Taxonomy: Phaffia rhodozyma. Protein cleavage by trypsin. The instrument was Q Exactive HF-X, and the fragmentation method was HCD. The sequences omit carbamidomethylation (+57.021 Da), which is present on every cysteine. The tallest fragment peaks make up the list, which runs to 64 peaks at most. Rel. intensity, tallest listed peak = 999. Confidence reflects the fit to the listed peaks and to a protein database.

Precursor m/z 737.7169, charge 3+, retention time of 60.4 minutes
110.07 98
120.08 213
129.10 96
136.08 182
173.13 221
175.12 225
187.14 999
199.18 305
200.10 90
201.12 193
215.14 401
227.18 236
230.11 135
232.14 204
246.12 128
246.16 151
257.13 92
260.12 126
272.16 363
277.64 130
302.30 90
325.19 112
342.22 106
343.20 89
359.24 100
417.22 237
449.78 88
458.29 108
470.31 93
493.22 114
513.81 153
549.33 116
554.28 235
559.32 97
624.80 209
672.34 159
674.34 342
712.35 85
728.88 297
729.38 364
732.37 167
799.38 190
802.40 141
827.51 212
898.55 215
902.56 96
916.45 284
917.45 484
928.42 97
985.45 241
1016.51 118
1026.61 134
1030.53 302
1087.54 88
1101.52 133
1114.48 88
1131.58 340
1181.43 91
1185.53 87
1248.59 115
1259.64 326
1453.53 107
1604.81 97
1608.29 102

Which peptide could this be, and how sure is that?
1. TVLRPLFAQAEGESSAHGQGR - secure

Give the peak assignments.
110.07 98 imm H
120.08 213 imm F
129.10 96 ?
136.08 182 ?
173.13 221 a2
175.12 225 y1
187.14 999 ?
199.18 305 ?
200.10 90 ?
201.12 193 b2
215.14 401 ?
227.18 236 ?
230.11 135 ?
232.14 204 y2
246.12 128 ?
246.16 151 ?
257.13 92 ?
260.12 126 ?
272.16 363 ?
277.64 130 y5++
302.30 90 ?
325.19 112 ?
342.22 106 ?
343.20 89 ?
359.24 100 ?
417.22 237 y4
449.78 88 b8++
458.29 108 ?
470.31 93 b4
493.22 114 y10++
513.81 153 b9++
549.33 116 b10++
554.28 235 y5
559.32 97 ?
624.80 209 ?
672.34 159 ?
674.34 342 ?
712.35 85 y7
728.88 297 ?
729.38 364 ?
732.37 167 ?
799.38 190 y8
802.40 141 ?
827.51 212 b7
898.55 215 b8
902.56 96 ?
916.45 284 ?
917.45 484 b18-H2O++
928.42 97 y9
985.45 241 y10
1016.51 118 ?
1026.61 134 b9
1030.53 302 ?
1087.54 88 ?
1101.52 133 ?
1114.48 88 y11
1131.58 340 ?
1181.43 91 ?
1185.53 87 y12
1248.59 115 ?
1259.64 326 ?
1453.53 107 ?
1604.81 97 ?
1608.29 102 ?

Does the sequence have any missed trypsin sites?
There are none.

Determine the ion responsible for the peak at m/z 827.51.
m/z 827.51, ion b7, the first 7 residues (TVLRPLF), charge 1+.

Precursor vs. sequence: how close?
m/z calculated: 737.7137. Resulting error: +4.4 ppm.